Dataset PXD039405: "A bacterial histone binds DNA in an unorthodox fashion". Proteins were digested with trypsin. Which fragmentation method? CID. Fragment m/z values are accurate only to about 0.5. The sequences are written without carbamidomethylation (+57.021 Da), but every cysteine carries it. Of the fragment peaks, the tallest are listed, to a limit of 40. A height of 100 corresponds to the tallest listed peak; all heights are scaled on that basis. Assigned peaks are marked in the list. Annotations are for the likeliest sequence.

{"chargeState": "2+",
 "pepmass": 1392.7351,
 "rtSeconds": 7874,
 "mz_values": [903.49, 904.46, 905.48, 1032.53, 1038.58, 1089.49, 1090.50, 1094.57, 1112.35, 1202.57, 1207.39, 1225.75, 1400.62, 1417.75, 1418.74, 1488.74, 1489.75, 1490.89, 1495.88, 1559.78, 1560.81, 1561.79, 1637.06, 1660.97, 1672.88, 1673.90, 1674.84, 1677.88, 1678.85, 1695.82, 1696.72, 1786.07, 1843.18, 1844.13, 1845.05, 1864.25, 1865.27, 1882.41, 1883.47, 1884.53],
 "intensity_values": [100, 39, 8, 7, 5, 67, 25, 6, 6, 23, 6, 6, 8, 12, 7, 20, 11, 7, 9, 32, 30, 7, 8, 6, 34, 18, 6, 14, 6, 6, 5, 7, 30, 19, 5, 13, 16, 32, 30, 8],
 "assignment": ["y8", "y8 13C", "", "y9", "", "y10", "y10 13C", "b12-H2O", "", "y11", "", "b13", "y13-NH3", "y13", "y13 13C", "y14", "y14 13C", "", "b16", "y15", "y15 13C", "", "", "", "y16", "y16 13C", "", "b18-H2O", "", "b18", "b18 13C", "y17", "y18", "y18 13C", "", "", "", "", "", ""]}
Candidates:
#1 GATVNLGETVGIIAAQSIGEPGTQLTMR (fairly confident)
Precursor mass error: +2.5 ppm; Share of listed intensity explained: 76%; Bond coverage: 11 of 27; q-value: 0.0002; Protein match: DNA-directed RNA polymerase subunit beta' (rpoC, Q6MJ10); Taxon: Bdellovibrio bacteriovorus